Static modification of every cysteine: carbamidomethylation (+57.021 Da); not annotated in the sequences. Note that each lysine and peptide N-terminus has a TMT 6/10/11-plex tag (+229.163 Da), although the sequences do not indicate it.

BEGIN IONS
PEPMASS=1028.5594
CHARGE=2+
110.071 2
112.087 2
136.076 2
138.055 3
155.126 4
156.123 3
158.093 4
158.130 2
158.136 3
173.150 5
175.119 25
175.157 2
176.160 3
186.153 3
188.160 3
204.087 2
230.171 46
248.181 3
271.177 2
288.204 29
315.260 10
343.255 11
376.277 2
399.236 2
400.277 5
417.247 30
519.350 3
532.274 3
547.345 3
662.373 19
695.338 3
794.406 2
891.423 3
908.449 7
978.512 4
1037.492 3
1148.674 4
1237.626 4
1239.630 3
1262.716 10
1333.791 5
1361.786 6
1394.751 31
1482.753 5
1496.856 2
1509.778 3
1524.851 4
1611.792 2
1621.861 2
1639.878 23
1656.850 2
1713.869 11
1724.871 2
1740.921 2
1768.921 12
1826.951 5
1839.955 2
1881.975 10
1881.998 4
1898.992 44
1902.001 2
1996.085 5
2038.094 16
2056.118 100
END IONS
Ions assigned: 175.119 (y1 +R), 288.204 (y2 +L), 417.247 (y3 +E), 532.274 (y4 +D), 695.338 (y5 +Y), 794.406 (y6 +V), 908.449 (y7 +N), 1037.492 (y8 +E), 1394.751 (y9 +K), 1509.778 (y10 +D), 1656.850 (y11 +F), 1713.869 (y12 +G), 343.255 (b1 +L), 400.277 (b2 +G), 547.345 (b3 +F), 662.373 (b4 +D), 1148.674 (b6 +KE), 1262.716 (b7 +N), 1361.786 (b8 +V), 1524.851 (b9 +Y), 1639.878 (b10 +D), 1768.921 (b11 +E), 1881.998 (b12 +L), 158.093 (y1-NH3), 271.177 (y2-NH3), 399.236 (y3-H2O), 891.423 (y7-NH3), 1621.861 (b10-H2O), 315.260 (a1), 519.350 (a3), 1333.791 (a8), 1496.856 (a9), 1740.921 (a11), 2056.118 (parent), 112.087 (imm. R-NH3), 136.076 (imm. Y), 230.171 (intact tag)
Proposed peptide: LGFDKENVYDELR
Certainty: 99%
Lower-ranked matches: none
PTMs: only the fixed ones
Mass error: -0.0 ppm
Share of listed intensity explained: 75%
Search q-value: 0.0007
From protein: SWI/SNF-related matrix-associated actin-dependent regulator of chromatin subfamily A member 5 (SMARCA5, O60264)
Protein positions: 962-974
Protein's organism: Homo sapiens
Precursor neutral mass: 2055.104 Da

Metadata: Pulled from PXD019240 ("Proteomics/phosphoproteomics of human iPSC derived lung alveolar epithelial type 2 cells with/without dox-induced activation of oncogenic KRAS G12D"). Sample species: Homo sapiens. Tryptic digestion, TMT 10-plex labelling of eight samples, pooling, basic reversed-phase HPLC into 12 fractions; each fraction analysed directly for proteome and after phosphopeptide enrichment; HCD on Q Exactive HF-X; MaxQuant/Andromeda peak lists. Conditions of this sample: strain: iPSC line with NKX2-1 GFP and SFTPC tdTomato reporters; material: iPSC-derived alveolar epithelial type 2 cells; genotype: doxycycline-inducible KRAS G12D in AAVS1; extract: whole proteome; tmt mix: doxycycline vs vehicle. The peptides result from digestion with trypsin. Instrument for these spectra: Q Exactive HF-X. Fragment peaks have been charge-reduced to 1+ wherever their charge could be determined.